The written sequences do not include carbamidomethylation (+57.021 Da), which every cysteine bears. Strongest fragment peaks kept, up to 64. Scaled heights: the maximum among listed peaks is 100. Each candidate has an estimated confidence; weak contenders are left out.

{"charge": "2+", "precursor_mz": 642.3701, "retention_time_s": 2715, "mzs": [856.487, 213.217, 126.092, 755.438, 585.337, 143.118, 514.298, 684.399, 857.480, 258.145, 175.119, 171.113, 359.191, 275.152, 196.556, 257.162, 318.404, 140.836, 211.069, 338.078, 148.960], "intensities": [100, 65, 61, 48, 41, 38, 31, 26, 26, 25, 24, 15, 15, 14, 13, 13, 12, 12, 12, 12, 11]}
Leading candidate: AVSK(ac)TAVAPIER
Confidence: 99%
Elemental formula: C56H98N16O18
Calculated mass: 1282.7245 Da
Bond coverage: 8 of 11
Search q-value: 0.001
Precursor neutral mass: 1282.726 Da
Peaks accounted for:
y1	175.119
y4	514.298
y5	585.337
y6	684.399
y7	755.438
y8	856.487
b2	171.113
b3	258.145
a2	143.118
internal-SK(ac)T	359.191
immonium K(ac)-NH3	126.092

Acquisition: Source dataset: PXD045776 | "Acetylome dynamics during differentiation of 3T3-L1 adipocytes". The sample was sourced from Mus musculus. Sample conditions: strain: 3T3-L1; material: differentiating adipocyte cells; extract: acetyl-lysine peptide immunoaffinity enrichment. Proteins were proteolysed with trypsin. Instrument = Q Exactive HF.